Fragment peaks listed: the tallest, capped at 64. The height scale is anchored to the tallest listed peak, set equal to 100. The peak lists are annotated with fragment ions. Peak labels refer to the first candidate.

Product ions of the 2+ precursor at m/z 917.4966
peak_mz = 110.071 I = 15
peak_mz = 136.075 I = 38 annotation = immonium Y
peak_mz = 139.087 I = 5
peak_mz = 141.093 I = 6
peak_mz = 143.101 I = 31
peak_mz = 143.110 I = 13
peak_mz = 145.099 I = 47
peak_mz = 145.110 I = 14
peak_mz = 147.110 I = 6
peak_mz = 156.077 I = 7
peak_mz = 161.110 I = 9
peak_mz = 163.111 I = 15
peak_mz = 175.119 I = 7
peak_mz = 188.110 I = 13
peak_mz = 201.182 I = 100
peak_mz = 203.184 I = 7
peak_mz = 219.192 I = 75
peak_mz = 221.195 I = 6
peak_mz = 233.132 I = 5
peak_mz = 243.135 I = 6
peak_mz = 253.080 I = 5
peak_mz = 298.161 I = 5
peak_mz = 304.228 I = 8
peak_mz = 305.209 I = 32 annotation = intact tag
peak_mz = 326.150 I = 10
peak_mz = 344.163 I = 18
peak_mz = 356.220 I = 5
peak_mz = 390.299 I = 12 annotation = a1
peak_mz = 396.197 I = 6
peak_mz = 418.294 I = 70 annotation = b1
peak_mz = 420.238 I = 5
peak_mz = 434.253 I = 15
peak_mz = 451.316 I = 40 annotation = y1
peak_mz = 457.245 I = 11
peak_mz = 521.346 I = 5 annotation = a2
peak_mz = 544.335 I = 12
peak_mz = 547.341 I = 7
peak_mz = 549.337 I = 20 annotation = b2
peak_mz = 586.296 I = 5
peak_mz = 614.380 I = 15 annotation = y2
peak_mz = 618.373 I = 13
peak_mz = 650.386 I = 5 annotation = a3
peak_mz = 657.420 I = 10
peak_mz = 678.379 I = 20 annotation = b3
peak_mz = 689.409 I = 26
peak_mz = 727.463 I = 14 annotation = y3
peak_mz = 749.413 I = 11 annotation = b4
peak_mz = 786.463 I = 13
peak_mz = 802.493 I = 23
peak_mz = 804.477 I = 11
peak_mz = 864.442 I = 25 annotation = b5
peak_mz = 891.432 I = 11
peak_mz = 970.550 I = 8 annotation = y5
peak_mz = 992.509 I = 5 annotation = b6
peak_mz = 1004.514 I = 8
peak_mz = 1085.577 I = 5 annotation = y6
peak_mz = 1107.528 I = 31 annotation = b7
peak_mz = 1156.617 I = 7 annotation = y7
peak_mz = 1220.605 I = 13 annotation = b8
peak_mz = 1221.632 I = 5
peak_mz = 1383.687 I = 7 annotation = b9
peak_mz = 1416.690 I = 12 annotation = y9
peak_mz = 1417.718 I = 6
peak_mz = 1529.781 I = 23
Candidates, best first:
1) [+304.2054]-LMEADQDLYK[+304.2054], confident
Molecular formula: C67[13C]14H132N18[15N]2O25S; Monoisotopic mass: 1832.9804 Da; Bond coverage: 9 of 9; Organism: Penaeus vannamei; Residues whose order the peaks leave open: none

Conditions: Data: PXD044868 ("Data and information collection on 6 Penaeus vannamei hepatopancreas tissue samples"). Sample origin: Penaeus vannamei. Experimental condition: material: hepatopancreas; treatment: white spot syndrome virus infection; time: 12 h post infection. The digestion used trypsin. Instrument of acquisition: Q Exactive HF.